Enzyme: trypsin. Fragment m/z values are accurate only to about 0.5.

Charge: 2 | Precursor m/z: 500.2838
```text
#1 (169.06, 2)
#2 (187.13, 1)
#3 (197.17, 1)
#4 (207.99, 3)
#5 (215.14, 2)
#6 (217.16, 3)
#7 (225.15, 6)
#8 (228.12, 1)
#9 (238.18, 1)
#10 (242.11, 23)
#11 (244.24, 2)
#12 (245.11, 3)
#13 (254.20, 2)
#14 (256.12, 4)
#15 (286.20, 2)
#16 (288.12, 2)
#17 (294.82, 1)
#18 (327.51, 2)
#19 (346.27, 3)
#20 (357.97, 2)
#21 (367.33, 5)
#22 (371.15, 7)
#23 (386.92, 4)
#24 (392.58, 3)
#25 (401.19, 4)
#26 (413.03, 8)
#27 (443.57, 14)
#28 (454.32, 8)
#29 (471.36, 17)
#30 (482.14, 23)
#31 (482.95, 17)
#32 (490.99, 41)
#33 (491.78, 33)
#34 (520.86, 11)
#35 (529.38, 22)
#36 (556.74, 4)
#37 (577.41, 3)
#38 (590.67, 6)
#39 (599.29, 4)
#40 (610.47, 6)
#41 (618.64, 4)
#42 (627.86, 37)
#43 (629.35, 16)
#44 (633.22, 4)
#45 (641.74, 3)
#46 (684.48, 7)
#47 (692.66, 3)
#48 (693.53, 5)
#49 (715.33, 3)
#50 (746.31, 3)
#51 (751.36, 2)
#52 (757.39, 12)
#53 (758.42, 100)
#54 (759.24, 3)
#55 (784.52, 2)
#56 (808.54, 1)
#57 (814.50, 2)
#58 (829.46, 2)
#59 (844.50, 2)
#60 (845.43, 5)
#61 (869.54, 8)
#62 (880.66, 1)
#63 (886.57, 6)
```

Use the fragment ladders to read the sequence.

The precursor sits at m/z 500.2838 with charge 2+, so the neutral mass is 998.553 Da.

For the y series, read from the C-terminus and start from water plus a proton (19.018):
y 254.20: +235.18 = residues not identified by this step
y 367.33: +113.13 = L/I
y 482.14: +114.81 = D
y 629.35: +147.21 = F
y 758.42: +129.07 = E
y 886.57: +128.15 = K/Q
From the last y ion up to MH+: 112.99 = L/I

b-ion series, N-terminus onward, starting at 1.007 (a proton):
b2 242.11: +241.10 = a gap, perhaps K/Q + L/I
b3 371.15: +129.04 = E
b5 633.22: +262.07 = a gap, perhaps D + F, or D + M(+15.99), or M + M, or V + Y
b6 746.31: +113.09 = L/I
b7 845.43: +99.12 = V
Between the last b ion and the whole peptide (MH+ - H2O): 136.12 = residues not identified by this step

Reading, N- to C-terminus: L(K/Q)EFDLV{136.12} (unresolved stretches are given as masses). L = Leu or Ile.

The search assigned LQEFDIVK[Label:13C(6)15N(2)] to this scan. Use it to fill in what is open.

K[Label:13C(6)15N(2)] weighs 136.109, for the gap of 136.12.
Whole peptide: calculated 998.553 Da, measured 998.553.

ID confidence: 99%
Explained peaks:
758.42: y6
490.99: parent-H2O²⁺
482.14: y4
242.11: b2
629.35: y5
443.57: y7²⁺
371.15: b3
225.15: b2-NH3
886.57: y7
367.33: y3
845.43: b7
633.22: b5
759.24: y6 iso1
746.31: b6
254.20: y2